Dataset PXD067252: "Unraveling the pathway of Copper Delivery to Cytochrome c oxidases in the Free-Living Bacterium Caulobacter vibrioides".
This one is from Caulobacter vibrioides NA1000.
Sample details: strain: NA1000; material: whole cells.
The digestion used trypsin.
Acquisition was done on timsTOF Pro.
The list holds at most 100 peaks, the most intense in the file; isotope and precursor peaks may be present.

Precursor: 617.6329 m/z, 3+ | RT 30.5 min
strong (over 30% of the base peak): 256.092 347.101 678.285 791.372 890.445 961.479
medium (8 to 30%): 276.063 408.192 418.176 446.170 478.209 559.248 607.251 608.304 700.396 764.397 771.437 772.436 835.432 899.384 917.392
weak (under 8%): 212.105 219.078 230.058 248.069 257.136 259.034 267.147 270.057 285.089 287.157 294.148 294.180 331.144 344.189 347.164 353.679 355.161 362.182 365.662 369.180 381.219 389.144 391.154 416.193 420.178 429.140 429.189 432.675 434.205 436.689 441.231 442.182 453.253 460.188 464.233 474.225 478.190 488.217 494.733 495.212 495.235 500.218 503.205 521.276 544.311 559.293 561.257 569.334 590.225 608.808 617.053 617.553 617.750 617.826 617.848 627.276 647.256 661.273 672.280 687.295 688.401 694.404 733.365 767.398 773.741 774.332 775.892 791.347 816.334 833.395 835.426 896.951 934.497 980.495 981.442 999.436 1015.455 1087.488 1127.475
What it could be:
* WNAYHGSTVAGVSLGGM(+15.99)K, probability 90%
Calculated mass: 1849.8781 Da
Mass error: -0.7 ppm
Bond coverage: 10 of 17
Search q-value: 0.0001
Stretches of unproven order: W1-N2, A3-H5, G6-S7, G11-V12, M17-K18
Fragment assignments:
mz,ion
608.304,y6
764.397,y8
700.396,y8-64
835.432,y9
899.384,b8-18
917.392,b8
408.192,y4
771.437,y9-64
772.436,y9-64 M+1
544.311,y6-64
775.892,y16^2
934.497,y10
521.276,y5
1127.475,b11-17
672.280,b5
816.334,b7
1087.488,b10
294.148,y2
999.436,b9-17
500.218,b9-17^2